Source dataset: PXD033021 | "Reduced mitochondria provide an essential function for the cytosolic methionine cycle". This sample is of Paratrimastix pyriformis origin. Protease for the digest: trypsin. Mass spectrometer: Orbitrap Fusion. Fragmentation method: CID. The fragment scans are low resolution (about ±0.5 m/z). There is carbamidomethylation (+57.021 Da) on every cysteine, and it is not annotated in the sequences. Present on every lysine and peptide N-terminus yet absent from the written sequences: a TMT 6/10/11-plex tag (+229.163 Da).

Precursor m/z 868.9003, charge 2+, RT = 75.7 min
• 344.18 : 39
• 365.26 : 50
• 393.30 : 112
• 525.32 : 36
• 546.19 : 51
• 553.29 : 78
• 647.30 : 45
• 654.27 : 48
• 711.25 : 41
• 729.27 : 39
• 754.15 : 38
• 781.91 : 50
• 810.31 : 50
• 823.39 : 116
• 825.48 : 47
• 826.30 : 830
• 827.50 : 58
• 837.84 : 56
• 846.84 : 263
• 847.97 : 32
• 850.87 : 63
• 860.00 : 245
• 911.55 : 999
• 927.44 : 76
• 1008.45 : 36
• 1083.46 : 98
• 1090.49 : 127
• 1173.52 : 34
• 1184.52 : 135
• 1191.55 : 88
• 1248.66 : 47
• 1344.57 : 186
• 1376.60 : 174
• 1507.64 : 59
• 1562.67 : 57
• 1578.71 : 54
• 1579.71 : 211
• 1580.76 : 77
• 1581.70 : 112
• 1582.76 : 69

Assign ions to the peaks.
546.19: y4, 647.30: y5 +T, 810.31: y6 +Y, 911.55: y7 +T, 1083.46: y9 +GD, 1184.52: y10 +T, 1344.57: y11 +C, 393.30: b1 +Y, 553.29: b2 +C, 654.27: b3 +T, 711.25: b4 +G, 826.30: b5 +D, 927.44: b6 +T, 1090.49: b7 +Y, 1191.55: b8 +T, 1248.66: b9 +G, 1376.60: b10 +Q, 1562.67: b11 +W, 344.18: y2-NH3, 1008.45: y8-H2O, 1173.52: b8-H2O, 365.26: a1, 525.32: a2, 860.00: precursor-H2O 2+

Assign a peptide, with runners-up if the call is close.
YCTGDTYTGQWR - confident